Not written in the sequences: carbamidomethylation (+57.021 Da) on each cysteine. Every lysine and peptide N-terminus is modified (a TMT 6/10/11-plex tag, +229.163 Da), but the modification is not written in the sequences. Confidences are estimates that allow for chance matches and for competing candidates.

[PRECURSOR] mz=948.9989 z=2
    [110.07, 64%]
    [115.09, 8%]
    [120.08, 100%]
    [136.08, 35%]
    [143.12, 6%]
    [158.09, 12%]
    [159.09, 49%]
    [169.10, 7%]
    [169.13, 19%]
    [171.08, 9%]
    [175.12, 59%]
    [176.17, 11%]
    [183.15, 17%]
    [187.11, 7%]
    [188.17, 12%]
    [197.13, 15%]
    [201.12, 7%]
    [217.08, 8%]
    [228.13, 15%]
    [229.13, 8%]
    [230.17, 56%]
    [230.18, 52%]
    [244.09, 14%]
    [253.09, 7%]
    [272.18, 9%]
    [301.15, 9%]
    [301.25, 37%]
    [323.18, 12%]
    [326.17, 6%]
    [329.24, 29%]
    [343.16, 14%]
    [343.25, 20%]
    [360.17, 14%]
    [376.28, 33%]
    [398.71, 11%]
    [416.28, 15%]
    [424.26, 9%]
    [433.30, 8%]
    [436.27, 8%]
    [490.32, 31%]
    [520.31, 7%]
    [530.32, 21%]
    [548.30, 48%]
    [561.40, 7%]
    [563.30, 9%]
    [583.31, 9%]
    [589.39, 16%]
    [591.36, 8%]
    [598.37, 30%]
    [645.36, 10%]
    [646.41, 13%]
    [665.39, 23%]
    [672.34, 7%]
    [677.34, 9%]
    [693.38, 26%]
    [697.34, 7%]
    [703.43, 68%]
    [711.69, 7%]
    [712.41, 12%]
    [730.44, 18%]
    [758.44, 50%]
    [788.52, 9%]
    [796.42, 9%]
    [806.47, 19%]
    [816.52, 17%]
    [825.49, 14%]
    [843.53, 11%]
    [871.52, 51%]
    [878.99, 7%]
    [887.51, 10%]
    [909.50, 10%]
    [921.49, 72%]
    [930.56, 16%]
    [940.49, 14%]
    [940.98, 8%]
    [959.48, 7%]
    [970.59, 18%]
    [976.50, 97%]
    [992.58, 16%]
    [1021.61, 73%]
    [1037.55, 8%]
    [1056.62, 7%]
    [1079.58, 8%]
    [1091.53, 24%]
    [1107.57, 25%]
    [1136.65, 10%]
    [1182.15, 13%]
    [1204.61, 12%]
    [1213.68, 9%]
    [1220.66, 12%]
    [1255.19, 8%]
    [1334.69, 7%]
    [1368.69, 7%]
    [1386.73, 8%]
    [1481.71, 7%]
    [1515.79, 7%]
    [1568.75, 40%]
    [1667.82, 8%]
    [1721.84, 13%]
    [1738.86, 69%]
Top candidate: VSNYIDWINSVMAR
Estimated confidence: confident, 99%
Modified residues: only the fixed ones
Elemental formula: C82[13C]4H134N21[15N]O24S
Bonds covered: 10 of 13
Source protein: Chymotrypsin-like elastase family member 2A (Cela2a, P05208)
Residues: 257-270
Species: Mus musculus
Observed mass: 1895.983 Da
Residues whose order the peaks leave open: S10-A13
Marked peaks:
175.12 → y1
563.30 → y5
677.34 → y6
976.50 → y8
1091.53 → y9
1204.61 → y10
1481.71 → y12
1568.75 → y13
329.24 → b1
416.28 → b2
530.32 → b3
693.38 → b4
806.47 → b5
921.49 → b6
1107.57 → b7
1220.66 → b8
1334.69 → b9
158.09 → y1-NH3
229.13 → y2-NH3
360.17 → y3-NH3
959.48 → y8-NH3
665.39 → a4
1079.58 → a7
940.49 → prec-NH3²⁺
301.15 → int NSV
136.08 → imm(Y)
159.09 → imm(W)
230.17 → whole tag

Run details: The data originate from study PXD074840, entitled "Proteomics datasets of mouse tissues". Origin (species): Mus musculus. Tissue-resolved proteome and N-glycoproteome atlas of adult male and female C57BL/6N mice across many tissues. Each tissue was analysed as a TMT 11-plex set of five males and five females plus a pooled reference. Sample conditions: strain: C57BL/6N; sex: male and female mixed in TMT set. Digestion enzyme: trypsin. The peptide ions were fragmented by HCD; the mass spectrometer was Orbitrap Exploris 240.